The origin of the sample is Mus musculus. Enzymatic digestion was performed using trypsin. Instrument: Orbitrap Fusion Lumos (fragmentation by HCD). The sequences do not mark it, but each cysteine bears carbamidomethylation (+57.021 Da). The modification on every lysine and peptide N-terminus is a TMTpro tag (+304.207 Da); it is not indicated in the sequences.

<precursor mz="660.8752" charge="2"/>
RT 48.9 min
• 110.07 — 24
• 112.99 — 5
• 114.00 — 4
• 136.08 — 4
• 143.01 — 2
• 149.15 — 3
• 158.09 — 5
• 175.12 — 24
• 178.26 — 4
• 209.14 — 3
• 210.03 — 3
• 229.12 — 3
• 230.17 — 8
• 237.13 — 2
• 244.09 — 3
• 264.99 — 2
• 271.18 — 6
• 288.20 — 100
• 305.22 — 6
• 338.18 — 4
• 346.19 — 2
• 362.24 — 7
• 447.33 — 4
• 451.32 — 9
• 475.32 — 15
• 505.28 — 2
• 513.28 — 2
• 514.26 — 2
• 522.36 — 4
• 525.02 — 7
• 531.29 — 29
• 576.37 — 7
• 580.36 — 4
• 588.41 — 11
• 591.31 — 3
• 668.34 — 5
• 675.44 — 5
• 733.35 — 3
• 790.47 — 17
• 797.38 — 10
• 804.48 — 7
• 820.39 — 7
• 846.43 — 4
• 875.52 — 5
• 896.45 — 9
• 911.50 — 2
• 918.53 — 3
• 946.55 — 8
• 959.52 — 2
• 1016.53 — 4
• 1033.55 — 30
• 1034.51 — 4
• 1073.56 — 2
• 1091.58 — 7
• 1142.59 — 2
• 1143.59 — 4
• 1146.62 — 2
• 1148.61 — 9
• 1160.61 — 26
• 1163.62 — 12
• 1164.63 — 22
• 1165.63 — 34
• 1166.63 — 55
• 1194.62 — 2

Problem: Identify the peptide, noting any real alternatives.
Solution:
1. GLLSDQDLR [0.99]

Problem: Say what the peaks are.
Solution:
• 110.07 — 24 unknown
• 112.99 — 5 unknown
• 114.00 — 4 unknown
• 136.08 — 4 unknown
• 143.01 — 2 unknown
• 149.15 — 3 unknown
• 158.09 — 5 y1-NH3
• 175.12 — 24 y1
• 178.26 — 4 unknown
• 209.14 — 3 unknown
• 210.03 — 3 unknown
• 229.12 — 3 internal DL
• 230.17 — 8 unknown
• 237.13 — 2 unknown
• 244.09 — 3 internal DQ
• 264.99 — 2 unknown
• 271.18 — 6 y2-NH3
• 288.20 — 100 y2
• 305.22 — 6 whole tag
• 338.18 — 4 unknown
• 346.19 — 2 unknown
• 362.24 — 7 b1
• 447.33 — 4 a2
• 451.32 — 9 unknown
• 475.32 — 15 b2
• 505.28 — 2 unknown
• 513.28 — 2 y4-H2O
• 514.26 — 2 y4-NH3
• 522.36 — 4 unknown
• 525.02 — 7 unknown
• 531.29 — 29 y4
• 576.37 — 7 unknown
• 580.36 — 4 unknown
• 588.41 — 11 b3
• 591.31 — 3 unknown
• 668.34 — 5 unknown
• 675.44 — 5 b4
• 733.35 — 3 y6
• 790.47 — 17 b5
• 797.38 — 10 unknown
• 804.48 — 7 unknown
• 820.39 — 7 unknown
• 846.43 — 4 y7
• 875.52 — 5 unknown
• 896.45 — 9 unknown
• 911.50 — 2 unknown
• 918.53 — 3 b6
• 946.55 — 8 unknown
• 959.52 — 2 y8
• 1016.53 — 4 unknown
• 1033.55 — 30 b7
• 1034.51 — 4 unknown
• 1073.56 — 2 unknown
• 1091.58 — 7 unknown
• 1142.59 — 2 unknown
• 1143.59 — 4 unknown
• 1146.62 — 2 unknown
• 1148.61 — 9 unknown
• 1160.61 — 26 unknown
• 1163.62 — 12 unknown
• 1164.63 — 22 unknown
• 1165.63 — 34 unknown
• 1166.63 — 55 unknown
• 1194.62 — 2 unknown

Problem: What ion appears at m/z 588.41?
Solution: The identity of the m/z 588.41 peak is b3: the first 3 residues (GLL), charge 1+.

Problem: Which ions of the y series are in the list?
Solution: y1, y2, y4, y6, y7 and y8.

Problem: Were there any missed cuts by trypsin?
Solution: It has none.